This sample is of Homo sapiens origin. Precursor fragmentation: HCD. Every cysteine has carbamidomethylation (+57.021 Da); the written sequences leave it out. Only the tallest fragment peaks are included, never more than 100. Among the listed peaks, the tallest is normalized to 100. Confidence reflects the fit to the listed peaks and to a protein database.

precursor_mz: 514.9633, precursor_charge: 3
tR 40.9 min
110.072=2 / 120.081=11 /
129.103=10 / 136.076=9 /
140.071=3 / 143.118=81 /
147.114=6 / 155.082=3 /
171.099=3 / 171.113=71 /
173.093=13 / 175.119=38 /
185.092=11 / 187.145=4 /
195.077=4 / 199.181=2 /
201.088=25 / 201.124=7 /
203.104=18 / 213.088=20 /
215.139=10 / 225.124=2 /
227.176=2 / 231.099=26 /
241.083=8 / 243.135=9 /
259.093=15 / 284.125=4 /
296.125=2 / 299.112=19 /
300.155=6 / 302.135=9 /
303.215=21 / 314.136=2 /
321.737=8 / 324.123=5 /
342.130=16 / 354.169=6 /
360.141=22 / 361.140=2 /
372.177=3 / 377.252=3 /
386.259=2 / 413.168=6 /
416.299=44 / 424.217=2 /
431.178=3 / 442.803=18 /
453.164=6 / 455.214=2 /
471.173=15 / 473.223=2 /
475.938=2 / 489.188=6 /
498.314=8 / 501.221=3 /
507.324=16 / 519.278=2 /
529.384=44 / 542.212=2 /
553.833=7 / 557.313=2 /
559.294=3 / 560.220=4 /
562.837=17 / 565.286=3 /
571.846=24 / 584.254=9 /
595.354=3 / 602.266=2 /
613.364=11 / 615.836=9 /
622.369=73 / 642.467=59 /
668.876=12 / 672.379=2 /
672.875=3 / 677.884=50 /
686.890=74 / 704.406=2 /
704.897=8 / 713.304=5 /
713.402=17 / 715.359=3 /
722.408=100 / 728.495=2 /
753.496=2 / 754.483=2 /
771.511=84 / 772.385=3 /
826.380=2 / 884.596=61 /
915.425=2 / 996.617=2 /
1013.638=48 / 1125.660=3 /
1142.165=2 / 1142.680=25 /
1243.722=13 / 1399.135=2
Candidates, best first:
- VAETEELELLLKR (99%)
Modified residues: none
Formula: C68H119N17O23
Calculated mass: 1541.8665 Da
From protein: Ankyrin repeat domain-containing protein 12 (ANKRD12, Q6UB98)
Protein's organism: Homo sapiens
Order taken from the database: none
Peak labels: {"y1+": 175.12, "y2+": 303.22, "y3+": 416.30, "y4+": 529.38, "y5+": 642.47, "y5++": 321.74, "y6+": 771.51, "y6++": 386.26, "y7+": 884.60, "y7++": 442.80, "y8+": 1013.64, "y8++": 507.32, "y9+": 1142.68, "y9++": 571.85, "y10+": 1243.72, "y10++": 622.37, "y11++": 686.89, "y12++": 722.41, "b2+": 171.11, "b3+": 300.16, "y6-H2O+": 753.50, "y6-NH3+": 754.48, "y6-H2O++": 377.25, "y8-NH3+": 996.62, "y8-H2O++": 498.31, "y9-NH3+": 1125.66, "y9-H2O++": 562.84, "y10-H2O++": 613.36, "y11-H2O++": 677.88, "y12-H2O++": 713.40, "a2+": 143.12, "int(AE-CO)": 173.09, "int(LL-CO)": 199.18, "int(AE)": 201.09, "int(ET-CO)": 203.10, "int(ET-H2O)": 213.09, "int(EL-CO)": 215.14, "int(EL-H2O)": 225.12, "int(LL)": 227.18, "int(ET)": 231.10, "int(EE-H2O)": 241.08, "int(EL)": 243.14, "int(EE)": 259.09, "int(AET-H2O)": 284.13, "int(AET)": 302.14, "int(ETE-H2O)": 342.13, "int(EEL-H2O)": 354.17, "int(ETE)": 360.14, "int(EEL)": 372.18, "int(AETE)": 431.18, "int(TEEL)": 473.22, "int(EELE)": 501.22}